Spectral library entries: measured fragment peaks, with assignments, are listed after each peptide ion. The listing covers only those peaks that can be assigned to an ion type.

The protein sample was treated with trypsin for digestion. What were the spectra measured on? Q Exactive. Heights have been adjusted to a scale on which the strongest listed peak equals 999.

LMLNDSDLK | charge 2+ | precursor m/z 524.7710
-----
935.452 = 78 (y8)
804.410 = 341 (y7)
691.326 = 172 (y6)
674.300 = 35 (y6-17)
577.283 = 56 (y5)
462.256 = 89 (y4)
432.136 = 58 (internal NDSD)
260.197 = 184 (y2)
245.132 = 235 (b2)
230.077 = 20 (internal ND)
228.134 = 22 (internal LN)
217.137 = 656 (a2)
147.113 = 232 (y1)
130.086 = 95 (y1-17)
129.102 = 259 (y1-18)
104.053 = 796 (imm. M)
86.097 = 999 (imm. L/I)
84.081 = 117 (imm. K-17)
-----
Assignment confidence: 99%

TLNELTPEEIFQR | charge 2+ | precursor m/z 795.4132
-----
1375.683 = 149 (y11)
1261.641 = 52 (y10)
1132.601 = 242 (y9)
1019.516 = 500 (y8)
918.469 = 999 (y7)
692.376 = 44 (y5)
563.330 = 50 (y4)
458.224 = 172 (b4)
450.247 = 63 (y3)
440.215 = 50 (b4-18)
357.177 = 197 (internal LNE)
339.166 = 55 (internal LNE-18)
329.182 = 172 (b3)
311.171 = 39 (b3-18)
244.093 = 357 (internal NE)
243.134 = 181 (internal EL)
228.134 = 46 (internal LN)
226.082 = 102 (internal NE-18)
216.098 = 125 (internal NE-28)
215.139 = 397 (b2)
197.129 = 330 (b2-18)
187.144 = 504 (a2)
175.119 = 206 (y1)
120.081 = 555 (imm. F)
-----
Assignment confidence: 99%

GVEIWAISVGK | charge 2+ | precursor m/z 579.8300
-----
760.436 = 258 (y7)
574.357 = 120 (y6)
503.320 = 42 (y5)
390.234 = 181 (y4)
371.208 = 33 (internal IWA)
303.203 = 37 (y3)
286.139 = 181 (b3)
258.146 = 46 (a3)
258.124 = 39 (internal WA)
229.119 = 150 (internal VE)
204.134 = 133 (y2)
201.124 = 167 (internal IS)
186.124 = 38 (y2-18)
173.129 = 40 (internal IS-28)
159.092 = 189 (imm. W)
157.097 = 526 (b2)
147.113 = 150 (y1)
130.087 = 127 (y1-17)
129.102 = 944 (a2)
102.055 = 193 (imm. E)
86.097 = 999 (imm. L/I)
84.081 = 222 (imm. K-17)
84.045 = 98 (imm. E-18)
-----
Assignment confidence: 99%

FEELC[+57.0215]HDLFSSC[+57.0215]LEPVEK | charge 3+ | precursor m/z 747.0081
-----
1423.674 = 29 (y12)
1308.644 = 28 (y11)
1195.566 = 40 (y10)
1191.512 = 76 (b9)
1048.497 = 177 (y9)
1044.446 = 186 (b8)
1026.436 = 25 (b8-18)
1016.451 = 31 (a8)
961.466 = 199 (y8)
931.363 = 155 (b7)
874.434 = 159 (y7)
714.405 = 243 (y6)
601.319 = 176 (y5)
583.309 = 156 (y5-18)
526.207 = 87 (internal LC[+57.0215]HD)
472.277 = 999 (y4)
466.185 = 28 (b7^2)
454.266 = 32 (y4-18)
413.123 = 85 (internal C[+57.0215]HD)
406.161 = 76 (b3)
403.165 = 92 (internal ELC[+57.0215])
385.154 = 33 (internal ELC[+57.0215]-18)
326.171 = 191 (internal EPV)
277.118 = 359 (b2)
276.156 = 197 (y2)
258.145 = 250 (y2-18)
249.123 = 695 (a2)
248.070 = 46 (internal SC[+57.0215])
243.134 = 40 (internal EL)
235.108 = 41 (internal FS)
229.119 = 74 (internal DL)
215.139 = 25 (internal EL-28)
207.113 = 43 (internal FS-28)
201.123 = 83 (internal DL-28)
197.129 = 170 (internal PV)
169.134 = 129 (internal PV-28)
-----
Assignment confidence: 99%

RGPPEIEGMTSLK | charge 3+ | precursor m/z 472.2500
-----
765.379 = 255 (y7)
747.372 = 68 (y7-18)
650.362 = 91 (b6)
636.337 = 270 (y6)
622.368 = 95 (a6)
537.277 = 999 (b5)
509.282 = 305 (a5)
347.228 = 93 (y3)
260.196 = 109 (y2)
214.130 = 102 (b2)
147.113 = 433 (y1)
130.086 = 310 (y1-17)
129.102 = 376 (y1-18)
104.053 = 241 (imm. M)
102.055 = 620 (imm. E)
-----
Assignment confidence: 99%